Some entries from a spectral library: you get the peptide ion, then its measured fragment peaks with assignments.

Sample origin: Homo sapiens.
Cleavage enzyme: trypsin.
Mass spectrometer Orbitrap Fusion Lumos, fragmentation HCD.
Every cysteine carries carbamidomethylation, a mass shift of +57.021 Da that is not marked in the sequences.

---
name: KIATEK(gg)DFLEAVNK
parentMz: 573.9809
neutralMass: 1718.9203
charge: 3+
MZ: [560.309, 261.156, 673.388, 571.321, 178.226, 820.463, 178.206, 431.260, 510.279, 375.198, 286.165, 566.824, 707.405, 935.479, 936.496, 244.128, 199.180, 706.409, 686.351, 636.364, 849.420, 197.164, 474.273, 450.739, 501.774, 853.370, 356.127, 246.157, 900.484, 313.224, 360.225, 147.112, 441.216, 414.272, 525.298, 376.197, 647.330, 589.315, 1047.567, 1472.994]
abundance: [100, 83, 73, 69, 56, 56, 46, 43, 34, 29, 27, 27, 26, 25, 24, 22, 21, 20, 19, 19, 18, 18, 18, 17, 17, 17, 16, 16, 15, 14, 14, 14, 13, 13, 13, 13, 13, 13, 12, 12]
label: ["y5", "y2", "y6", null, null, "y7", null, "y4", null, null, null, null, null, "y8", null, "y2-NH3", null, null, null, null, null, null, null, "b7++", null, null, null, null, "b7", "b3", "y3", "y1", null, "b4", "b5-H2O", null, null, "y9++", "b8", null]
Conf.: confident

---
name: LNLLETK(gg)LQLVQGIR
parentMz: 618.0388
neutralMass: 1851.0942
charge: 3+
MZ: [178.209, 228.134, 473.285, 685.433, 813.498, 926.572, 178.228, 341.218, 572.352, 345.225, 756.950, 612.349, 669.107, 1623.725, 436.846]
abundance: [100, 78, 61, 55, 53, 52, 51, 29, 29, 28, 24, 21, 21, 21, 19]
label: [null, "b2", "y4", "y6", "y7", "y8", null, "b3", "y5", "y3", null, null, null, null, null]
Conf.: confident